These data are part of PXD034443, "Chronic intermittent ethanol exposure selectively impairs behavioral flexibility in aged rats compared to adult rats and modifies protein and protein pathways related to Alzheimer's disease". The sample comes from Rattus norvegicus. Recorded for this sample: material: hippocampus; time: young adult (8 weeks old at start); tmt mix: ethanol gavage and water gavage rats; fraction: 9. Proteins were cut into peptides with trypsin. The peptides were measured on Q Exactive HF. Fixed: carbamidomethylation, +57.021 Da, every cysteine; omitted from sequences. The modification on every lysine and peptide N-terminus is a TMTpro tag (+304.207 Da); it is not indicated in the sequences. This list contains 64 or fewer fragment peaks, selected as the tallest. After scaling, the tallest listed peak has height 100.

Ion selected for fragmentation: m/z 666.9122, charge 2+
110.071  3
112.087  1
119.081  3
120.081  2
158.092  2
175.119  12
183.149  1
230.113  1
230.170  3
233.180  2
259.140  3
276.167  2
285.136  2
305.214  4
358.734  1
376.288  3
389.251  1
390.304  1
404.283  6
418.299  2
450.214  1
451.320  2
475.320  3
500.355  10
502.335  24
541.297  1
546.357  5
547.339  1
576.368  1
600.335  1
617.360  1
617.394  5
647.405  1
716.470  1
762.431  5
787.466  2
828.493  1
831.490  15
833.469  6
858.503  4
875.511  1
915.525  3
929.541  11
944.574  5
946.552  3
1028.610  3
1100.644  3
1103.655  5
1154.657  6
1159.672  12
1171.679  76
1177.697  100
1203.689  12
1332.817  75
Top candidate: VAAAVDLITR
ID confidence: secure
Mods: only the fixed ones
Calculated mass: 1331.8097 Da
Intensity explained: 40%
Protein: Fatty acid synthase (Fasn, P12785)
Residues: 2391-2400
Fragment matches:
- y1, 175.119
- y2, 276.167
- y3, 389.251
- y4, 502.335
- y5, 617.360
- y7, 787.466
- y8, 858.503
- y9, 929.541
- b1, 404.283
- b2, 475.320
- b3, 546.357
- b4, 617.394
- b6, 831.490
- b7, 944.574
- y1-NH3, 158.092
- y2-NH3, 259.140
- y5-NH3, 600.335
- a1, 376.288
- parent, 1332.817
- immonium R-NH3, 112.087
- cleaved tag, 305.214